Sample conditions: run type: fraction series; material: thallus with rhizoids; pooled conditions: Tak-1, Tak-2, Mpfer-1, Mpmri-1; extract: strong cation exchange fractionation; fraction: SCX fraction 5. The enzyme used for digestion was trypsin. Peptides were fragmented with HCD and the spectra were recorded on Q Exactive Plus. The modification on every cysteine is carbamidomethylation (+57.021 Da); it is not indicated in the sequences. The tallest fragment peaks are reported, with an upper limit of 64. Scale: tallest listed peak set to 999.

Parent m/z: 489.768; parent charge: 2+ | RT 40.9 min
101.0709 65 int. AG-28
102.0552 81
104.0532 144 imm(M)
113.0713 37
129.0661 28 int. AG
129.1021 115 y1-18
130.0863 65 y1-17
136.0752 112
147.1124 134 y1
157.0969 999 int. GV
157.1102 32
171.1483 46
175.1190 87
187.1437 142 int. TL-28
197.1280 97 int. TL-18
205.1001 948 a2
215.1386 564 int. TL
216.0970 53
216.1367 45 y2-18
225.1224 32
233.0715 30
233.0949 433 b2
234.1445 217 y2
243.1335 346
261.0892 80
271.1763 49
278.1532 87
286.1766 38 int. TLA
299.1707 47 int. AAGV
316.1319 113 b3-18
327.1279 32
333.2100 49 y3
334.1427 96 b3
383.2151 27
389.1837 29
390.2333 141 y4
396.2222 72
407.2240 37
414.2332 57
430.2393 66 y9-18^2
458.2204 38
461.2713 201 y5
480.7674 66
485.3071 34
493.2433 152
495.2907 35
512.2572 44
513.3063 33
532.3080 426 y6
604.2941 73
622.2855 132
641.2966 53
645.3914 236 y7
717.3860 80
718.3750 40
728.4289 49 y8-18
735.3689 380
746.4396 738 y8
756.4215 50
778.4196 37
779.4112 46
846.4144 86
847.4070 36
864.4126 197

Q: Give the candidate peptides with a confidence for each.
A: TMTLAAGVSK (almost certain)

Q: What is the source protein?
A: Aspartate aminotransferase (Mp_1g17920, A0AAF6ARD4), residues 93 to 102.

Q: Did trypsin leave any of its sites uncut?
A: None were missed.

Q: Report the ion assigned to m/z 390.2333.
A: m/z 390.2333 = y4; the last 4 residues (GVSK), charge 1+.

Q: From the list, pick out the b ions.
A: b2 and b3.